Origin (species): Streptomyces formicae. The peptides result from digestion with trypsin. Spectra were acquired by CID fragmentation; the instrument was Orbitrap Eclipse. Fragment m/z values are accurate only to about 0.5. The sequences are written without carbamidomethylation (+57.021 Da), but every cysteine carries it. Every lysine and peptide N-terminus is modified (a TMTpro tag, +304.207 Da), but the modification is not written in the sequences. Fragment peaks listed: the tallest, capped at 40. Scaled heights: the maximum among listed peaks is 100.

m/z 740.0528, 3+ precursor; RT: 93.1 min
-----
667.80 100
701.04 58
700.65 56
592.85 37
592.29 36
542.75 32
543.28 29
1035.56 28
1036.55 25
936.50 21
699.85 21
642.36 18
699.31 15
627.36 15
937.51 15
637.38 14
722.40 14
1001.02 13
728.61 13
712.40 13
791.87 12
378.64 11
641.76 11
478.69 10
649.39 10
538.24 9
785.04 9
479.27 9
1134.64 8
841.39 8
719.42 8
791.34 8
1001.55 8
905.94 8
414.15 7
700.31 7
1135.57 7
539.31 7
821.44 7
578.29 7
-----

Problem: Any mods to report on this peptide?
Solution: No, none.

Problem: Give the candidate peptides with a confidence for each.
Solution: AAGHDAEQVVDALVEFSR
Confidence: high, 99%

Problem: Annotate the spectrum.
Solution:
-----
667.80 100 [?]
701.04 58 [?]
700.65 56 [?]
592.85 37 [?]
592.29 36 [b9^2+]
542.75 32 [b8^2+]
543.28 29 [?]
1035.56 28 [y9]
1036.55 25 [?]
936.50 21 [y8]
699.85 21 [b11^2+]
642.36 18 [?]
699.31 15 [?]
627.36 15 [?]
937.51 15 [y8 isotope]
637.38 14 [y5]
722.40 14 [?]
1001.02 13 [?]
728.61 13 [?]
712.40 13 [?]
791.87 12 [b13^2+]
378.64 11 [b5^2+]
641.76 11 [b10^2+]
478.69 10 [b7^2+]
649.39 10 [?]
538.24 9 [y4]
785.04 9 [?]
479.27 9 [?]
1134.64 8 [y10]
841.39 8 [b14^2+]
719.42 8 [?]
791.34 8 [?]
1001.55 8 [?]
905.94 8 [b15^2+]
414.15 7 [b6^2+]
700.31 7 [?]
1135.57 7 [y10 isotope]
539.31 7 [?]
821.44 7 [y7]
578.29 7 [?]
-----

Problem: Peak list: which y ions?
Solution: y4, y5, y7, y8, y9 and y10.

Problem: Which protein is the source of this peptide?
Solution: DNA 3'-5' helicase (KY5_3639c, A0A291QB03), residues 57 to 74.

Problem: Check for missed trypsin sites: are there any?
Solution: Count: 0.